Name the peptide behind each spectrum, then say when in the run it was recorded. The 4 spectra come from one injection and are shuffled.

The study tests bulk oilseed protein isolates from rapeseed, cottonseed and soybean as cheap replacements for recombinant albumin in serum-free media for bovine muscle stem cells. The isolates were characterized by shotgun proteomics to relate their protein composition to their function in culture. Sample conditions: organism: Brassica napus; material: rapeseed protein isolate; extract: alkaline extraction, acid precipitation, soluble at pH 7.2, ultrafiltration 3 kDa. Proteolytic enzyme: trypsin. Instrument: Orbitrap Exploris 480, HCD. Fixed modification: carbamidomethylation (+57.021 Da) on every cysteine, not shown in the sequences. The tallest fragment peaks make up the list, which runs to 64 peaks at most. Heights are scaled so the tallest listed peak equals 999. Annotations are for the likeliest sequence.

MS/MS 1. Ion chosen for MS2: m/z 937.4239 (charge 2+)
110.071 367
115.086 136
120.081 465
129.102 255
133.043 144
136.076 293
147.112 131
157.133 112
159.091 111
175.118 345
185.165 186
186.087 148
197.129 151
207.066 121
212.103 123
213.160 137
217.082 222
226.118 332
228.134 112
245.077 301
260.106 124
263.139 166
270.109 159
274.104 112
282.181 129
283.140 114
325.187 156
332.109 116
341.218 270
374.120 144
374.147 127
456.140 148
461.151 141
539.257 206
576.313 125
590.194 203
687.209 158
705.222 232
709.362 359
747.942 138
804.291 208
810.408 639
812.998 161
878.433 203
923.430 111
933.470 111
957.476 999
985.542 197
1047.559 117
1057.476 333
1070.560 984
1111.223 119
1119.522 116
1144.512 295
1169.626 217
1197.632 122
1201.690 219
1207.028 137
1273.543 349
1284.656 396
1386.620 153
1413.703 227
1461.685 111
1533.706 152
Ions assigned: 175.118 = y_1; 539.257 = y_4; 709.362 = y_6; 810.408 = y_7; 957.476 = y_8; 1070.560 = y_9; 1169.626 = y_10; 1284.656 = y_11; 1413.703 = y_12; 217.082 = b_2; 332.109 = b_3; 461.151 = b_4; 590.194 = b_5; 705.222 = b_6; 804.291 = b_7; 576.313 = y_10-18(2+); 687.209 = b_6-18; 185.165 = int. VL-28; 213.160 = int. VL; 228.134 = int. IN; 245.077 = int. DE; 374.120 = int. DEE; 120.081 = imm F; 136.076 = imm Y
Leading candidate: DTDEEDVLFTGINSYR
Chance of being right: 0.99
Other candidates: none close
Retention time: 60.6 min

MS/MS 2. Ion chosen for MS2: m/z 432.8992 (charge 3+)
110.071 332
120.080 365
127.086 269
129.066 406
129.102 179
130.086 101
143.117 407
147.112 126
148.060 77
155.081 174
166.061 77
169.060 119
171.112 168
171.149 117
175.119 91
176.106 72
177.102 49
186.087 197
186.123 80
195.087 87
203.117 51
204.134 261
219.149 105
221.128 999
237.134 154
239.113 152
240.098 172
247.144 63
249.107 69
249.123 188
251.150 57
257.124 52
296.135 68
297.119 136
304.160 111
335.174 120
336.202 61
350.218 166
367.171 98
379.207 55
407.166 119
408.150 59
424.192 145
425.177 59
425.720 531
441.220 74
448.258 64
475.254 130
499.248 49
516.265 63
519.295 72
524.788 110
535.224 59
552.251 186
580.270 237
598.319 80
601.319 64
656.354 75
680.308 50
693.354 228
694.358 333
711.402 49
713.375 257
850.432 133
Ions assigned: 147.112 = y_1; 204.134 = y_2; 335.174 = y_3; 448.258 = y_4; 519.295 = y_5; 656.354 = y_6; 713.375 = y_7; 850.432 = y_8; 425.720 = y_8(2+); 475.254 = y_9(2+); 524.788 = y_10(2+); 598.319 = y_11(2+); 249.123 = b_2; 129.102 = y_1-18; 130.086 = y_1-17; 186.123 = y_2-18; 221.128 = a_2; 195.087 = int. HG; 219.149 = int. FV-28; 237.134 = int. VH; 247.144 = int. FV; 336.202 = int. VVH; 379.207 = int. GHAL; 110.071 = imm H; 120.080 = imm F
Leading candidate: TFVVHGHALMGK
Chance of being right: 0.99
Other candidates: none close
Retention time: 39.0 min

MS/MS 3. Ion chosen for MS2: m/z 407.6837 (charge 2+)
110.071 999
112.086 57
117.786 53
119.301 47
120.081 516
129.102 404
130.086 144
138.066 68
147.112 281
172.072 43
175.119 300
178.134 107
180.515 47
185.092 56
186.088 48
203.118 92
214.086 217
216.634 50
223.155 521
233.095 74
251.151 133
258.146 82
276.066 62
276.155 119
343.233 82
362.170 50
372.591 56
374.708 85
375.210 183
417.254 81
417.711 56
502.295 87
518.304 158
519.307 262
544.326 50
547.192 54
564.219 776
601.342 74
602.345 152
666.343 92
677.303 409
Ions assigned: 175.119 = y_1; 564.219 = y_5; 677.303 = y_6; 251.151 = b_2; 547.192 = y_5-17; 223.155 = a_2; 276.066 = int. CD; 110.071 = imm H; 112.086 = imm R-17
Leading candidate: HIGGCDR
Chance of being right: 0.85
Other candidates: none of these 0.15
Retention time: 13.6 min

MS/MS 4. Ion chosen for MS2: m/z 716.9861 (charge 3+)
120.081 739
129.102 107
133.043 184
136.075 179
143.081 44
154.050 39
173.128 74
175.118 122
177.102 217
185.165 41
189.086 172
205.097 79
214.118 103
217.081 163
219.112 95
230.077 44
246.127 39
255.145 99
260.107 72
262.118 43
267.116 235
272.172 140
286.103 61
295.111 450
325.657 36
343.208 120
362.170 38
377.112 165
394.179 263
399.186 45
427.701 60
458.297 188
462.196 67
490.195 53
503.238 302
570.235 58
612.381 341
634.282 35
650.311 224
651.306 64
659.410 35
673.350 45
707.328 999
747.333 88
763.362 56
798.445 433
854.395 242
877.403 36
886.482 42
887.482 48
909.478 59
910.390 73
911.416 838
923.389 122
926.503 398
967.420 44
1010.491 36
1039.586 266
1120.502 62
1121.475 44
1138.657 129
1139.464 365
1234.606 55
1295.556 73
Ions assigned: 175.118 = y_1; 272.172 = y_2; 343.208 = y_3; 503.238 = y_4; 650.311 = y_5; 325.657 = y_5(2+); 707.328 = y_6; 854.395 = y_7; 427.701 = y_7(2+); 911.416 = y_8; 1010.491 = y_9; 217.081 = b_2; 377.112 = b_3; 490.195 = b_4; 747.333 = b_6; 910.390 = b_7; 967.420 = b_8; 1139.464 = b_10; 570.235 = b_10(2+); 1295.556 = b_12; 255.145 = y_2-17; 189.086 = a_2; 177.102 = int. GF-28; 205.097 = int. GF; 230.077 = int. GGD; 262.118 = int. GFG; 120.081 = imm F; 133.043 = imm C(cam); 136.075 = imm Y
Leading candidate: SECLKEYGGDVGFGFCAPR
Chance of being right: 0.99
Other candidates: none close
Retention time: 47.8 min